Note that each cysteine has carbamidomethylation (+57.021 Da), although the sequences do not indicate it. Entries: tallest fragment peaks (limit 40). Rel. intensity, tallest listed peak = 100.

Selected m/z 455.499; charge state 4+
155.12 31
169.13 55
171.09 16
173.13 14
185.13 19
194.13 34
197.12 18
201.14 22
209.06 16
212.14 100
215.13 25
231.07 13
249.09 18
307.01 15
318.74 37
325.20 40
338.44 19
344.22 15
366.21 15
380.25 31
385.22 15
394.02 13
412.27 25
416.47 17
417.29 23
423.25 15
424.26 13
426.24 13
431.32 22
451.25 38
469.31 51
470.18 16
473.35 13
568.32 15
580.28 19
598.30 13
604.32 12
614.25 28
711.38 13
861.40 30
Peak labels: 155.12 is y1, 194.13 is y2-18, 212.14 is y2, 215.13 is a2, 325.20 is y3, 380.25 is b3, 412.27 is y4, 423.25 is a4, 469.31 is y5, 470.18 is y5 isotope, 580.28 is y6-18, 598.30 is y6, 614.25 is b5, 711.38 is y13-18(2+)
Plausible peptides:
#1 LEHAYK[Label:13C(6)15N(2)]PVQFEGSLGK[Label:13C(6)15N(2)] - secure, 99%
PTMs: a heavy SILAC label on K6 and a heavy SILAC label on K16
Theoretical neutral mass: 1817.9647 Da
Cleavages seen: 8 of 15
Source protein: Protein PAT1 homolog 1 (PATL1, Q86TB9)
Protein's organism: Homo sapiens
Neutral mass: 1817.967 Da

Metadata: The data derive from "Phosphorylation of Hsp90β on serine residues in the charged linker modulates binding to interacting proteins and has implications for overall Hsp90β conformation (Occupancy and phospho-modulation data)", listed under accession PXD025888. The material is from Homo sapiens. The mass spectrometer used for acquisition was Orbitrap Fusion. Fragment m/z values are accurate only to about 0.5.